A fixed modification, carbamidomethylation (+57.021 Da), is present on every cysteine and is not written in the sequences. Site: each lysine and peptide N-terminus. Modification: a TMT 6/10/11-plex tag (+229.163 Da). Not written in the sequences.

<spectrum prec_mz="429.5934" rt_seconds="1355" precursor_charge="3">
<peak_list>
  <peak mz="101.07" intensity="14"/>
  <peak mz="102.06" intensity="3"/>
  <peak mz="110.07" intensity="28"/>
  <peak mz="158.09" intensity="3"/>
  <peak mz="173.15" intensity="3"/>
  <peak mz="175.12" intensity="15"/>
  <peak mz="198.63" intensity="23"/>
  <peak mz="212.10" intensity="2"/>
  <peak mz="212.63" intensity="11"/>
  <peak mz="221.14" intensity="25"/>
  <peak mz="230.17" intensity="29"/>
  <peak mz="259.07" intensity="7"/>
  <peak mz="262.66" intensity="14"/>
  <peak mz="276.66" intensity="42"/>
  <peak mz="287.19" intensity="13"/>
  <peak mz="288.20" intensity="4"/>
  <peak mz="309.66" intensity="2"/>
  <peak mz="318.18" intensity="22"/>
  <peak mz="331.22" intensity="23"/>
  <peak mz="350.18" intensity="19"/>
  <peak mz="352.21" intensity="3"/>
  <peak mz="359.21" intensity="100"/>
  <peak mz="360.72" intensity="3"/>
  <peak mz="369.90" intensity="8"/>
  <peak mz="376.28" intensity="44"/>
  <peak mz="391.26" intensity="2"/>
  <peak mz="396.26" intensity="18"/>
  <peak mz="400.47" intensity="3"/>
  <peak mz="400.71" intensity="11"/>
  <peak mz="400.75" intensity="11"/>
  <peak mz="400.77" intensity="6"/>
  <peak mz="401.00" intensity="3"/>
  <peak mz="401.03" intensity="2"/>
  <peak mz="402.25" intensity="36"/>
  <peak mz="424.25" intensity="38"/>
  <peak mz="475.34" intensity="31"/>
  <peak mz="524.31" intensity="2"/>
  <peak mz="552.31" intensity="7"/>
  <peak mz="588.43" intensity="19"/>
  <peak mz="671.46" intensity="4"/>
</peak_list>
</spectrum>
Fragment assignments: y1 +K 376.28 | y2 +V 475.34 | y3 +L 588.43 | b1 +G 287.19 | b2 +H 424.25 | b2^2+ 212.63 | b3 +Q 552.31 | b3^2+ 276.66 | b4^2+ +M[+15.9949] 350.18 | y4-CH4SO 671.46 | a2 396.26 | a3 524.31 | imm(Q) 101.07 | imm(H) 110.07 | whole tag 230.17
Best candidate: GHQM[+15.9949]LVK (prob. 99%)
Chemical formula: C51[13C]8H101N13[15N]2O14S
Backbone bonds with an ion: 6 of 6
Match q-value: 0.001
Measured neutral mass: 1285.758 Da

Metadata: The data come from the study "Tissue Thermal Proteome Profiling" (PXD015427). The material is from Rattus norvegicus. Proteolysis was carried out with trypsin. Setup: Q Exactive, HCD.